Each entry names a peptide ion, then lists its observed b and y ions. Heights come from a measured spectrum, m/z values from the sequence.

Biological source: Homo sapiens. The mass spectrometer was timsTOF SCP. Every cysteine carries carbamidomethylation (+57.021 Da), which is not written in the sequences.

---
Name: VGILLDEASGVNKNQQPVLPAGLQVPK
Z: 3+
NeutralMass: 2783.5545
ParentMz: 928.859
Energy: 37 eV
mz: [244.166, 270.181, 343.234, 383.265, 405.248, 496.349, 559.850, 584.377, 611.376, 623.880, 641.398, 705.883, 712.435, 740.419, 769.912, 809.488, 811.456, 833.942, 865.999, 882.468, 915.533, 922.572, 932.002, 955.509, 987.560, 988.544, 1021.640, 1023.079, 1054.578, 1118.693, 1145.114, 1168.621]
abundance: [48, 63, 14, 35, 28, 12, 57, 16, 39, 49, 30, 42, 14, 24, 36, 100, 41, 78, 33, 21, 33, 11, 14, 11, 35, 21, 19, 23, 13, 16, 37, 12]
ann: ["y2", "b3", "y3", "b4", "y8++", "b5", "y11++", "y5", "b6", "y12++", "y6", "b14++", "y7", "b7", "b15++", "y8", "b8", "b16++", "y16++", "b17++", "y17++", "y9", "b18++", "b10", "y19++", "b19++", "y10", "y20++", "b11", "y11", "y22++", "b12"]

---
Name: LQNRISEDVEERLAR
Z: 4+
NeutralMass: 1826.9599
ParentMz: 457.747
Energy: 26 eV
mz: [242.150, 246.156, 256.651, 258.174, 322.696, 359.240, 387.217, 436.751, 494.265, 512.294, 515.341, 558.786, 602.302, 625.378, 644.384, 657.320, 658.844, 712.410, 735.371, 773.426, 1184.591]
abundance: [15, 12, 16, 14, 57, 12, 17, 100, 43, 6, 14, 22, 6, 7, 6, 15, 14, 8, 9, 2, 2]
ann: ["b2", "y2", "b4++", "y4++", "y5++", "y3", "y6++", "y7++", "y8++", "b4", "y4", "y9++", "y10++", "b5", "y5", "b11++", "y11++", "b6", "b12++", "y6", "b10"]

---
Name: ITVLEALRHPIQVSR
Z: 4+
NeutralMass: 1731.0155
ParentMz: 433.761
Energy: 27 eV
mz: [262.151, 350.211, 361.219, 418.741, 489.278, 553.333, 588.852, 602.362, 653.373, 699.415, 709.915, 836.474]
abundance: [69, 100, 55, 68, 9, 48, 61, 55, 89, 58, 66, 41]
ann: ["y2", "y6++", "y3", "y7++", "y4", "y9++", "y10++", "y5", "y11++", "y6", "y12++", "y7"]

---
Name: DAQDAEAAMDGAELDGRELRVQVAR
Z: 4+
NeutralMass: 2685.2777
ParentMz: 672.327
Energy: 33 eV
mz: [246.156, 315.130, 345.224, 421.272, 430.157, 473.283, 485.793, 501.194, 572.352, 592.355, 630.237, 701.274, 728.453, 770.931, 772.311, 834.961, 841.537, 892.474, 957.994, 993.513, 1029.031]
abundance: [29, 27, 20, 47, 71, 29, 13, 40, 12, 100, 44, 24, 20, 25, 17, 30, 32, 18, 30, 18, 25]
ann: ["y2", "b3", "y3", "y7++", "b4", "y4", "y8++", "b5", "y5", "y10++", "b6", "b7", "y6", "y13++", "b8", "y15++", "y7", "y16++", "y17++", "y18++", "y19++"]

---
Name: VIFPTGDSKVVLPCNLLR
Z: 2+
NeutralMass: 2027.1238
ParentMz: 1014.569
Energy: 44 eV
mz: [360.228, 772.413, 817.409, 885.497, 984.566, 1083.634, 1143.641, 1513.808]
abundance: [64, 59, 57, 26, 71, 100, 13, 13]
ann: ["b3", "y6", "b8", "y7", "y8", "y9", "b11", "b14"]

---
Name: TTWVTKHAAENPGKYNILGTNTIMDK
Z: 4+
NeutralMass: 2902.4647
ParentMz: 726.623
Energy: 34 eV
mz: [262.140, 361.181, 389.182, 393.180, 427.730, 496.758, 498.767, 506.264, 553.300, 563.288, 589.298, 620.309, 668.836, 691.853, 717.393, 721.355, 755.900, 822.403, 832.937, 842.926, 854.452, 879.424, 889.959, 899.947, 925.489, 992.508, 1105.592, 1208.618, 1219.635, 1239.612]
abundance: [43, 14, 7, 52, 43, 43, 40, 27, 46, 41, 51, 65, 100, 63, 29, 39, 33, 29, 31, 31, 33, 40, 33, 18, 13, 20, 23, 42, 7, 23]
ann: ["y2", "y6++", "b3", "y3", "b7++", "y9++", "b9++", "y4", "y10++", "b10++", "b5", "b11++", "b12++", "y12++", "b6", "y6", "y13++", "y7", "y15++", "b15++", "b7", "y8", "y16++", "b16++", "b8", "y9", "y10", "y22++", "y11", "b11"]